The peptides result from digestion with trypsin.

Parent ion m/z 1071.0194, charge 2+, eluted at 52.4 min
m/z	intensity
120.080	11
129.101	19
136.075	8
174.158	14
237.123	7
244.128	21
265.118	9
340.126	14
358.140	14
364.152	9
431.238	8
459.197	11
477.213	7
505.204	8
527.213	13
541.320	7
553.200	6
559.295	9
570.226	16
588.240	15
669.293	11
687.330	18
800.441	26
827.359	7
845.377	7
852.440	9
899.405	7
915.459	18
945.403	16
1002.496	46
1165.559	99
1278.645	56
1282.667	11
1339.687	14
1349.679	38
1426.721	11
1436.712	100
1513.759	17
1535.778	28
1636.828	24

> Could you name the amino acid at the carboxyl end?
That is arginine (R).

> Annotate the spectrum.
431.238 y3 | 559.295 y4 | 800.441 y6 | 915.459 y7 | 1002.496 y8 | 1165.559 y9 | 1278.645 y10 | 1349.679 y11 | 1436.712 y12 | 1535.778 y13 | 1636.828 y14 | 358.140 b3 | 505.204 b4 | 340.126 b3-H2O | 588.240 b5-H2O | 845.377 b8-H2O | 477.213 a4 | 120.080 imm F | 136.075 imm Y

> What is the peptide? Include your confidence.
ENNFTVSAIYSDLQQQQR [very strong]

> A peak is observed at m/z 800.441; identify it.
The peak at m/z 800.441 is assigned to y6, which represents the last 6 residues (LQQQQR), charge 1+.

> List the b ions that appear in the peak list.
b3 and b4.